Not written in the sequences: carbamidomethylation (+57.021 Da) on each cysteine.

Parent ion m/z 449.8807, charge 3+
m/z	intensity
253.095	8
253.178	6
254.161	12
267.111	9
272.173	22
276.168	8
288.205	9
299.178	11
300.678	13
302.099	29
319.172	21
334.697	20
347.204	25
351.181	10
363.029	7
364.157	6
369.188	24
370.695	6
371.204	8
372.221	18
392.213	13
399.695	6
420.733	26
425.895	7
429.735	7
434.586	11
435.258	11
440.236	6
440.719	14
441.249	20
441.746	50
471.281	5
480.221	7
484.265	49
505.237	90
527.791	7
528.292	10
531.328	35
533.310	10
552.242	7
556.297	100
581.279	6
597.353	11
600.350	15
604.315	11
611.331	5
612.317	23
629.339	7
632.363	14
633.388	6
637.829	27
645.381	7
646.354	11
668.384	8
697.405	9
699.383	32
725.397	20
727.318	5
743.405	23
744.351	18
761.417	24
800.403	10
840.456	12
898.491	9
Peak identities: y(3) (319.172); b(6)-NH3(2+) (364.157); y(5) (505.237); y(11)(2+) (581.279); y(6) (604.315); b(6)-NH3 (727.318)
Top hit: WKEGNEVGEGSR
Assignment confidence: 90%
Mods: none; Elemental formula: C56H86N18O21; Monoisotopic mass: 1346.6215 Da; Precursor error: -0.9 ppm; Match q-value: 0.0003; Stretches of unproven order: K2-E6, G8-E9, G10-R12

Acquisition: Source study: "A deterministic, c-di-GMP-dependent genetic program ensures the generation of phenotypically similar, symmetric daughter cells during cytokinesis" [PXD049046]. Taxonomy: Myxococcus xanthus. enzyme=trypsin. Spectra were recorded on Orbitrap Exploris 480 using HCD fragmentation.